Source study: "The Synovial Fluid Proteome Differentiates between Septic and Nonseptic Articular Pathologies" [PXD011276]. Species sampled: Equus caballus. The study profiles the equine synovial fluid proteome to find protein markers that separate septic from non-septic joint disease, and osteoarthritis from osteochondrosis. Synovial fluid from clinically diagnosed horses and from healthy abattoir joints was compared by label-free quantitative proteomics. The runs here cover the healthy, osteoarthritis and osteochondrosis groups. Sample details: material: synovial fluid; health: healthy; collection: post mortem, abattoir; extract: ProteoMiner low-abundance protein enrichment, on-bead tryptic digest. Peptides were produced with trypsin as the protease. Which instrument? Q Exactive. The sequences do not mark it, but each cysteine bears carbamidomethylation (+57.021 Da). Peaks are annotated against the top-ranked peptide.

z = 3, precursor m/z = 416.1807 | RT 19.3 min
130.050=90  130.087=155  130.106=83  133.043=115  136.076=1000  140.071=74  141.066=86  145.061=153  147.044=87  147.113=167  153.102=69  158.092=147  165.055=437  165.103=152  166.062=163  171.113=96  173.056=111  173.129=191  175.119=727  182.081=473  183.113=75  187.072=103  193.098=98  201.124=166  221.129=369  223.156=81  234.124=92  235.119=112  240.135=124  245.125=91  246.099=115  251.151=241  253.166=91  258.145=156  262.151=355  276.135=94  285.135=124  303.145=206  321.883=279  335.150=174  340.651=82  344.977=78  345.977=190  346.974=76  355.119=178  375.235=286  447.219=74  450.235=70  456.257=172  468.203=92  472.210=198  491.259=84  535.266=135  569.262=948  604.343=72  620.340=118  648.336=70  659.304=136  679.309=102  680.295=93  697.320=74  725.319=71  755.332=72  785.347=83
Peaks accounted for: y1 +R 175.12, y2 +C 335.15, y3 +H 472.21, y4 +P 569.26, y4++ 285.14, y5 +Q 697.32, b2 +DG 173.06, y1-NH3 158.09, y5-NH3 680.30, y5-NH3++ 340.65, a2 145.06, imm(C(cam)) 133.04
Proposed sequence: DGETFQPHCR
Conf.: 0.99
Lower-ranked matches: n/a
Modified residues: only the fixed ones; Calculated monoisotopic mass: 1245.5197 Da; Error: +0.5 ppm; Share of listed intensity explained: 26%; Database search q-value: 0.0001; Taxon: Equus caballus; Residues whose order the peaks leave open: D1-G2, E3-F5